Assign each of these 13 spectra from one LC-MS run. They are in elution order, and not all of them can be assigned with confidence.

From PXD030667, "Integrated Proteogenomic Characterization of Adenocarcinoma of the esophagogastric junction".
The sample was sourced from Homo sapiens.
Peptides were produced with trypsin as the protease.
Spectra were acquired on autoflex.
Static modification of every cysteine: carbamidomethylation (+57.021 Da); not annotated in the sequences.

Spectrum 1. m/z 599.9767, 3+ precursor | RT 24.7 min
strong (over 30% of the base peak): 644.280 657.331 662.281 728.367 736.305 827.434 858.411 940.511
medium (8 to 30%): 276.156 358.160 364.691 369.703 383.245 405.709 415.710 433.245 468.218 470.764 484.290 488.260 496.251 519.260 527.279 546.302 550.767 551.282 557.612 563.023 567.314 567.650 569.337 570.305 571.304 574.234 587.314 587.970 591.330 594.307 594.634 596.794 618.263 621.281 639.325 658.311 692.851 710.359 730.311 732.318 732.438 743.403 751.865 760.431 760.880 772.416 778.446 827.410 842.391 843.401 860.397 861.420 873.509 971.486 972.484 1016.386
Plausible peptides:
1. KPAS(ph)PTPVIVASHTANK (prob. 55%)
2. KPASPT(ph)PVIVASHTANK (prob. 35%)
Too few site-determining ions to place the modification firmly.
Protein: Coatomer subunit beta' (COPB2, P35606)
Annotation for the first candidate: y7^2 364.691; y8-NH3^2 405.709; y4 433.245; y9^2 470.764; b10-NH3^2 527.279; prec-H3PO4^3 567.314; prec-H3PO4^3+i 567.650; y5 570.305; b11^2 571.304; prec-NH3^3 594.307; y6-H2O 639.325; b6-H2O 644.280; y6 657.331; b6 662.281; y7-H2O 710.359; y7 728.367; b8-H3PO4 760.431; b15-NH3^2 760.880; y8 827.434; b8 858.411; b9-H3PO4 873.509; y9 940.511; b9 971.486

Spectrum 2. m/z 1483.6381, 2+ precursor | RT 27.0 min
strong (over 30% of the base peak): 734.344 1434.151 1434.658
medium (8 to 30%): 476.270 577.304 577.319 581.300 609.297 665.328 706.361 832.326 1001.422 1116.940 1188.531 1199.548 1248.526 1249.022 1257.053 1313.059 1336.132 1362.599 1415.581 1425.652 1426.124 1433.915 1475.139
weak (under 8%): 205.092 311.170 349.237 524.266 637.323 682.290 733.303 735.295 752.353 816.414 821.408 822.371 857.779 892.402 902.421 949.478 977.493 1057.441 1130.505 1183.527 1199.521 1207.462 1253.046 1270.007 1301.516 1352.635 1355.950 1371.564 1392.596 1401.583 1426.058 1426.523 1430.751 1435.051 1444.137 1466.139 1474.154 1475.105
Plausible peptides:
1. ILEDHGS(ph)PAGEIDDEDKDKDETETVK picked at isotope +1 (prob. 90%)
Protein: Pericentriolar material 1 protein (PCM1, Q15154)
Annotation: y4 476.270; y5 577.319; b6 665.328; y6 706.361; b7-H3PO4 734.344; b7 832.326; b9-H3PO4 902.421; y8 949.478; b10 1057.441; y21-H3PO4^2 1130.505; b23-NH3^2 1301.516; b25-NH3^2 1401.583; prec-H3PO4^2 1434.151; prec-H3PO4^2+i 1434.658; prec-H2O^2 1474.154

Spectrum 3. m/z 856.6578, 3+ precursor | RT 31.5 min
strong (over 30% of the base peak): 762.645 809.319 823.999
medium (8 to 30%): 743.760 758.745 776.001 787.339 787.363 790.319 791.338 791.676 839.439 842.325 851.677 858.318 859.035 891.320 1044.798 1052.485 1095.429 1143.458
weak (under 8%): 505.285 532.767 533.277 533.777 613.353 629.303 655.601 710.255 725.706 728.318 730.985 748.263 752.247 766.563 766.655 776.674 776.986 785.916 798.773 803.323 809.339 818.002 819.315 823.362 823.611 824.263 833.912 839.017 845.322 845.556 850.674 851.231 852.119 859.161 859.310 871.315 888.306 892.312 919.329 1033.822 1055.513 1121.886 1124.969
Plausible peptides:
1. TT(ph)PPPGRPPAPS(ph)S(ph)EEEDGEAVAH (prob. 50%)
2. T(ph)TPPPGRPPAPS(ph)S(ph)EEEDGEAVAH (prob. 5%)
Too few site-determining ions to place the modification firmly.
Annotation for the first candidate: internal PPPGR 505.285; b6-H3PO4 533.277; y13^2 758.745; y21^3 762.645; b7 787.339; y8-H2O 809.339; prec-H3PO4^3 823.999; y16-H3PO4^2 842.325; prec-H2O^3 850.674; b15^2 871.315; y16^2 891.320; b10 1052.485; b20^2 1121.886; y21^2 1143.458

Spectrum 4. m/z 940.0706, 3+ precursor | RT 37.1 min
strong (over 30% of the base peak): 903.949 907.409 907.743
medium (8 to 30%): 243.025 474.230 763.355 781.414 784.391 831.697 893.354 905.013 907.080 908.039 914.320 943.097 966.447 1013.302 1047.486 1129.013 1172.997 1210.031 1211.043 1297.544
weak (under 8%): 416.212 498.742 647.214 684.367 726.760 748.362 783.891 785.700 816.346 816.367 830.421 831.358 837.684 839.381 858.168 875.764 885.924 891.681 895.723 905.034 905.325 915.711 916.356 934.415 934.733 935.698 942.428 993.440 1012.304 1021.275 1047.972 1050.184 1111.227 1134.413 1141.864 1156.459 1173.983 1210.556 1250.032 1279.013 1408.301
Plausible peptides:
1. S(ph)RSRS(ph)PT(ph)PPSSAGLGSNSAPPIPDSR (prob. 20%)
2. S(ph)RS(ph)RS(ph)PTPPSSAGLGSNSAPPIPDSR (prob. 10%)
3. SRS(ph)RS(ph)PT(ph)PPSSAGLGSNSAPPIPDSR (prob. 5%)
Too few site-determining ions to place the modification firmly.
Annotation for the first candidate: y4 474.230; b10^2 647.214; y6 684.367; y7 781.414; y19^2 903.949; prec-H3PO4^3 907.409; prec-H3PO4^3+i 907.743; b7-H3PO4 914.320; b7 1012.304; b22^2 1172.997; b24^2 1279.013

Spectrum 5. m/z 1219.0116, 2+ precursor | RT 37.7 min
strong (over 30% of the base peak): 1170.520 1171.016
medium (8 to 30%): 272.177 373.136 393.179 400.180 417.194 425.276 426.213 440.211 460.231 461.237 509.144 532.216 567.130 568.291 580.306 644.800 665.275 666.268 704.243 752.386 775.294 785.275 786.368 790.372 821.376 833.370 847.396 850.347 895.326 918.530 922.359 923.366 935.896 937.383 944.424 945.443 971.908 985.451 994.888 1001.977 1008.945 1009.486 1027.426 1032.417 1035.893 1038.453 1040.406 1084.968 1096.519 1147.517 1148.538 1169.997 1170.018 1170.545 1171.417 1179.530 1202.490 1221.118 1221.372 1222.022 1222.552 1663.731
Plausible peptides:
1. RMEDEGGFPVPQEN(deam)GQPES(ph)PR (prob. 40%)
2. RMEDEGGFPVPQENGQPES(ph)PR picked at isotope +1 (prob. 20%)
Deamidation and a 13C precursor both add about 1 Da.
Annotation for the first candidate: y2 272.177; b3 417.194; b4 532.216; y5 665.275; b7 775.294; y7 850.347; b8 922.359; b8+i 923.366; prec-H3PO4^2 1170.018

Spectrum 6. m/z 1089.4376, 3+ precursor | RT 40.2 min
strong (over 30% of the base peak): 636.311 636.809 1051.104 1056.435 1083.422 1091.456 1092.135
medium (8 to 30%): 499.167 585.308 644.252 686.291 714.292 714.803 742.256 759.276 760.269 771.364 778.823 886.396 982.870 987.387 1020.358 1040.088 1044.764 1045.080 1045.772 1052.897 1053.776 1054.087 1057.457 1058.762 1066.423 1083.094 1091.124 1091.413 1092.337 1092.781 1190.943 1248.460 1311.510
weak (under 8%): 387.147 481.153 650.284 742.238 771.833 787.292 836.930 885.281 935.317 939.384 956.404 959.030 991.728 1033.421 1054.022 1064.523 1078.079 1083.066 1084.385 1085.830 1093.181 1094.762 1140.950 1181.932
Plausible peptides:
1. QEEEQDLDGEKGPSS(ph)EGPEEEDGEGFSFK picked at isotope +1 (prob. 50%)
2. QEEEQDLDGEKGPS(ph)SEGPEEEDGEGFSFK picked at isotope +1 (prob. 35%)
Too few site-determining ions to place the modification firmly.
Protein: Matrix-remodeling-associated protein 7 (MXRA7, P84157)
Annotation for the first candidate: b3 387.147; b4-NH3 499.167; y5 585.308; b5 644.252; y13^2 714.292; b6-NH3 742.256; b6 759.276; y7 771.364; b14^2 771.833; y14^2 778.823; y8 886.396; y18^2 982.870; b8 987.387; b19-NH3^2 1052.897; prec-H3PO4^3 1056.435; prec-H2O^3 1083.094; prec-NH3^3 1083.422; b21-NH3^2 1181.932; y24^2 1311.510

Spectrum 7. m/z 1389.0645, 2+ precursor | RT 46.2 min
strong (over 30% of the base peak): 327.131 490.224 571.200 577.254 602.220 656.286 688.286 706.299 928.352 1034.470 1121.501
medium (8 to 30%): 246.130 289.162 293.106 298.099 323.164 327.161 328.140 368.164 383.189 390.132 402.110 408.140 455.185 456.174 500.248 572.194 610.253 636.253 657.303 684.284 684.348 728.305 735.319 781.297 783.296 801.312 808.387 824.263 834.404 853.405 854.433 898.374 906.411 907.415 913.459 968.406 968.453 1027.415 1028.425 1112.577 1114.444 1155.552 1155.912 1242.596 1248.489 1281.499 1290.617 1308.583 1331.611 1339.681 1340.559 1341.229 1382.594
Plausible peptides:
1. YYEDLDEVSSTSS(ph)VSQSLESEDAR picked at isotope +1 (prob. 35%)
2. YYEDLDEVSSTS(ph)SVSQSLESEDAR picked at isotope +1 (prob. 30%)
3. YYEDLDEVSS(ph)TSSVSQSLESEDAR picked at isotope +1 (prob. 15%)
4. YYEDLDEVS(ph)STSSVSQSLESEDAR picked at isotope +1 (prob. 10%)
Too few site-determining ions to place the modification firmly.
Protein: Nuclear pore complex protein Nup214 (NUP214, P35658)
Annotation for the first candidate: b2 327.131; internal YED 408.140; b3 456.174; y4 490.224; b4 571.200; y5 577.254; a5 656.286; b5 684.284; y6-H2O 688.286; y6 706.299; b6-H2O 781.297; y8 906.411; y8+i 907.415; b7 928.352; b8 1027.415; b8+i 1028.425; y9 1034.470; b9 1114.444; y10 1121.501

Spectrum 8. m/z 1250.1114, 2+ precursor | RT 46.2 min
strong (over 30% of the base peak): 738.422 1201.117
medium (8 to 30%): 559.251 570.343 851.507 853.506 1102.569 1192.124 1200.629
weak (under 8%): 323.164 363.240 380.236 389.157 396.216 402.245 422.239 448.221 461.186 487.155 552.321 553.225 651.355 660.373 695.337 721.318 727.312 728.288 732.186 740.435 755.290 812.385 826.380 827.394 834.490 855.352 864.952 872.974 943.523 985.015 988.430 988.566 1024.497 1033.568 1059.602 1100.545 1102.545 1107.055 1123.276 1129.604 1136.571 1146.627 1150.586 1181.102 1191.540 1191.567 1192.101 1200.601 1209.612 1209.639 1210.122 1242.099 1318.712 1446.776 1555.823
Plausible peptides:
1. KS(ph)PTMEQAVQTASAHLPAPAAVGR picked at isotope +1 (prob. 75%)
2. KSPT(ph)MEQAVQTASAHLPAPAAVGR picked at isotope +1 (prob. 15%)
Too few site-determining ions to place the modification firmly.
Protein: Protein LSM14 homolog A (LSM14A, Q8ND56)
Annotation for the first candidate: y4 402.245; y14-NH3^2 651.355; y8 738.422; y9 851.507; y18^2 872.974; y10 988.566; y11 1059.602; y12-NH3 1129.604; y23-H3PO4^2 1136.571; y12 1146.627; prec-H3PO4^2 1200.629; y14 1318.712; y15 1446.776

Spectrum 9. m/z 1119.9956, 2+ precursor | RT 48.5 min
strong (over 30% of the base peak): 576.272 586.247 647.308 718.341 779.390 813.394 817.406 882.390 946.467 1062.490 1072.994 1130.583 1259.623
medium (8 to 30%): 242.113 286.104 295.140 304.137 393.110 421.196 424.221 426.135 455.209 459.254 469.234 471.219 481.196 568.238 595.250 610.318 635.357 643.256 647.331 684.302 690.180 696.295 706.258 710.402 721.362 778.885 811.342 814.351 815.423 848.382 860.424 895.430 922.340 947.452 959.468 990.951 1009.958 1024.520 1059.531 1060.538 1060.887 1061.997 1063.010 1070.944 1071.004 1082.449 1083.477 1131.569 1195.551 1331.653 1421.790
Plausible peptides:
1. S(ph)GDGSLSPQAEAIEVAAGESAGR (prob. 45%)
2. SGDGSLS(ph)PQAEAIEVAAGESAGR (prob. 40%)
3. SGDGS(ph)LSPQAEAIEVAAGESAGR (prob. 5%)
Too few site-determining ions to place the modification firmly.
Protein: Chloride intracellular channel protein 6 (CLIC6, Q96NY7)
Annotation for the first candidate: y6 576.272; b7-H3PO4 586.247; internal PQAEAI 610.318; y7 647.308; y8 718.341; y15-NH3^2 721.362; b9-H3PO4 811.342; y17-NH3^2 813.394; y9 817.406; b10-H3PO4 882.390; y10 946.467; y11 1059.531; prec-H3PO4^2 1071.004; y12 1130.583; b13-H3PO4 1195.551; y13 1259.623

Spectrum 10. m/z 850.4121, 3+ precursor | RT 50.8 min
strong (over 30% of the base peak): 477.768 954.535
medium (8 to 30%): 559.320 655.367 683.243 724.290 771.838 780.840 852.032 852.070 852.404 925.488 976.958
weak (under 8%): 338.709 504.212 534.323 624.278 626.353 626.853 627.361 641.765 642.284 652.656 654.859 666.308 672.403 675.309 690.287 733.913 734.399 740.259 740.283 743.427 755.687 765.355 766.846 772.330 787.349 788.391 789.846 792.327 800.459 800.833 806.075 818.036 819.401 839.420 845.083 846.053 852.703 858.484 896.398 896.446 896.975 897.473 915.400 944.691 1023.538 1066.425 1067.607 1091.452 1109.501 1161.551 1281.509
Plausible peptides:
1. M(ox)TSS(ph)PVGPGTASAGPSLPGGALPTSVR picked at isotope +1 (prob. 60%)
2. M(ox)TS(ph)SPVGPGTASAGPSLPGGALPTSVR picked at isotope +1 (prob. 20%)
3. M(ox)T(ph)SSPVGPGTASAGPSLPGGALPTSVR picked at isotope +1 (prob. 5%)
Too few site-determining ions to place the modification firmly.
Protein: Nuclear receptor coactivator 6 (NCOA6, Q14686)
Annotation for the first candidate: y10^2 477.768; y11^2 534.323; y5 559.320; y13^2 626.353; y13^2+i 626.853; y14^2 654.859; y6-NH3 655.367; y6 672.403; y16^2 733.913; y7 743.427; y8 800.459; y20^2 896.975; y20^2+i 897.473; y21^2 925.488; y10 954.535; y23^2 1023.538; y11 1067.607

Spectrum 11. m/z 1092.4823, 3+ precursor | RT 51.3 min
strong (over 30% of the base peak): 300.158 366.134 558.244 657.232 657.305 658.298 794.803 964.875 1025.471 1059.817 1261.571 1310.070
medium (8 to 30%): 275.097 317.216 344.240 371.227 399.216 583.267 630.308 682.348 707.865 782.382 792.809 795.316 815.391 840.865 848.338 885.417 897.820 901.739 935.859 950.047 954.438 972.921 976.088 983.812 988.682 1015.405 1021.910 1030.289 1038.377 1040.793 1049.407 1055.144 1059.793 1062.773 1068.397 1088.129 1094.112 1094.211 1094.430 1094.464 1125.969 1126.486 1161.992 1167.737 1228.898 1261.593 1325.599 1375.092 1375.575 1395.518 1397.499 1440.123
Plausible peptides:
1. VEAVEEPEAAPILGPGEPGPQAPS(ph)RT(ph)PS(ph)PR (prob. 60%)
Annotation: b3 300.158; a4 371.227; b4 399.216; b6 657.305; y16^2 935.859; b9 954.438; b10 1025.471; prec-H3PO4^3 1059.817; y20^2 1125.969; y24^2 1310.070; y25-H3PO4^2 1325.599

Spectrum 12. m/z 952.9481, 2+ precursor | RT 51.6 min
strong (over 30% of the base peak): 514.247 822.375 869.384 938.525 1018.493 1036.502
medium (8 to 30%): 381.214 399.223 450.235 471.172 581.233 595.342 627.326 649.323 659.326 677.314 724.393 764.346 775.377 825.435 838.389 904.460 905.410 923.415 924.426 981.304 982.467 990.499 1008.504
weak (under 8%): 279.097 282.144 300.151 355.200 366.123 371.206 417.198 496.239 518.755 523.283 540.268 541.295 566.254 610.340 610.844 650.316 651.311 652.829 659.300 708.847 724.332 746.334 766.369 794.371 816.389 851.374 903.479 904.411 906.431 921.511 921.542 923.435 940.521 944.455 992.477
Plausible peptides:
1. KLS(ph)GDQITLPTTVDYSS (prob. 90%)
Error: +0.0 ppm | Protein: Receptor-binding cancer antigen expressed on SiSo cells (EBAG9, O00559)
Annotation: internal DY 279.097; internal PTTV 399.223; internal TTVD 417.198; y4 471.172; internal PTTVD 514.247; b9^2 518.755; b5 581.233; b12-H2O^2 659.326; internal PTTVDY 677.314; b7-H3PO4 724.393; b14-H2O^2 766.369; b14^2 775.377; b7 822.375; b8-H3PO4 825.435; y8-H2O 851.374; y8 869.384; b8-H2O 905.410; b8 923.415; b8+i 924.426; b9-H3PO4 938.525; y9 982.467; a9 1008.504; b9-H2O 1018.493; b9 1036.502

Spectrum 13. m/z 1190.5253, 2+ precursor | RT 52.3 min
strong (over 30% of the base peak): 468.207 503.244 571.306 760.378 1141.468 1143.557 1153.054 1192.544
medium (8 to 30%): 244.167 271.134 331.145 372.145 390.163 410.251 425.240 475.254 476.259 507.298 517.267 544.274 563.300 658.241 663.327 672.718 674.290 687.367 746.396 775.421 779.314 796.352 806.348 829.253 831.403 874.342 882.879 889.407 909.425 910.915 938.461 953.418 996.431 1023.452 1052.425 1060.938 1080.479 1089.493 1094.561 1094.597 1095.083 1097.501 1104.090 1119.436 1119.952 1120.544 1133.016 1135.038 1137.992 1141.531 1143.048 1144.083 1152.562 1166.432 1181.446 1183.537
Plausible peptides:
1. STSNILASEFFEEEKQES(ph)PK (prob. 40%)
Annotation: y2 244.167; b4-H2O 372.145; b4 390.163; a5 475.254; b5 503.244; b7 687.367; y6 796.352; y14-NH3^2 874.342; y14^2 882.879; y19-H2O^2 1137.992; prec-H3PO4^2 1141.531